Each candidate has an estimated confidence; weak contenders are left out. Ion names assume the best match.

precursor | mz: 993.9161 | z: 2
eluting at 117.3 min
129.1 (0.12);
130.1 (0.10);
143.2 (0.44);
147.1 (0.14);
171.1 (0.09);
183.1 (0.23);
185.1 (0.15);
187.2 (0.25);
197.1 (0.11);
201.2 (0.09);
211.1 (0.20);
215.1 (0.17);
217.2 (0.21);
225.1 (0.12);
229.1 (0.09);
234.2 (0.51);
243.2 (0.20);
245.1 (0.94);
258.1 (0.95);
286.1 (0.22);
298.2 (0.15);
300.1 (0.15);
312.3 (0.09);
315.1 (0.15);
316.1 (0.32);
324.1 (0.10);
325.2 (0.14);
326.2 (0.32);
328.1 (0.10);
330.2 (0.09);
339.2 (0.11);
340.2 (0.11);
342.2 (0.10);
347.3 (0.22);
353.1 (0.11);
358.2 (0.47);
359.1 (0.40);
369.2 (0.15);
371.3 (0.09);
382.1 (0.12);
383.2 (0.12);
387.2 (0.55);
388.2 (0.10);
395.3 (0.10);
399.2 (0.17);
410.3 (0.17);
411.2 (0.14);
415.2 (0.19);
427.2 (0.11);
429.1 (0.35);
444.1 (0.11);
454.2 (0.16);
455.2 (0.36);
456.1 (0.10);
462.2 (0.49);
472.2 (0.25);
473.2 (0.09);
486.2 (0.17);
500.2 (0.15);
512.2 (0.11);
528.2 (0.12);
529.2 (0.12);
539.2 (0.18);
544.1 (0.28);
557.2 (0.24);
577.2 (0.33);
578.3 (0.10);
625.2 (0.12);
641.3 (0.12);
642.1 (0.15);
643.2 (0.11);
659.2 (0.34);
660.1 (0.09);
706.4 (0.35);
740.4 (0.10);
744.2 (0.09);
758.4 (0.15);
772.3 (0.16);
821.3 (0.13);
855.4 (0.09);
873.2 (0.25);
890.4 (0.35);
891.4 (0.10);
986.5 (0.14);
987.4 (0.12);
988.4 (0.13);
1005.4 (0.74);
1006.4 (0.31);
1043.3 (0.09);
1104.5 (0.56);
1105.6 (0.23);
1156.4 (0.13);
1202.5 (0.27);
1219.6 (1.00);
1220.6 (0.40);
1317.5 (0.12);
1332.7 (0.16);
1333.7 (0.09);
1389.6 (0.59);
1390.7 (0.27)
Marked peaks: 1219.6 [y11-H3PO4], 258.1 [b3], 1005.4 [y9-H3PO4], 1389.6 [y13-H3PO4], 1104.5 [y10-H3PO4], 387.2 [b4], 234.2 [y2], 462.2 [y4], 143.2 [b2], 1220.6 [y11-H3PO4 iso1], 890.4 [y8-H3PO4], 706.4 [y6], 659.2 [y11²⁺], 577.2 [y5], 1006.4 [y9-H3PO4 iso1], 1390.7 [y13-H3PO4 iso1], 1202.5 [y10], 472.2 [a5], 557.2 [b6], 1105.6 [y10-H3PO4 iso1], 347.3 [y3], 217.2 [y2-NH3], 539.2 [b6-H2O], 500.2 [b5], 369.2 [b4-H2O], 147.1 [y1], 821.3 [y7], 988.4 [y8], 129.1 [y1-H2O], 1317.5 [y11], 891.4 [y8-H3PO4 iso1], 388.2 [b4 iso1], 578.3 [y5 iso1], 330.2 [y3-NH3]
Call: AADELGIDVDS(+79.97)DEDDISK
Estimated probability: 99%
Modifications: phosphorylation on S11
Formula: C77H124N19O40P
Monoisotopic mass: 1985.7991 Da
Precursor mass error: +9.4 ppm
Intensity explained: 50%
From protein: ATP-dependent RNA helicase MAK5 (MAK5, P38112)
Precursor neutral mass: 1985.818 Da
Order taken from the database: V9-D10

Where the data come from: Species of origin: Saccharomyces cerevisiae. The digestion used trypsin. Analysis was carried out on Orbitrap Fusion Lumos. Low-resolution MS/MS; allow 0.5 m/z on fragment masses.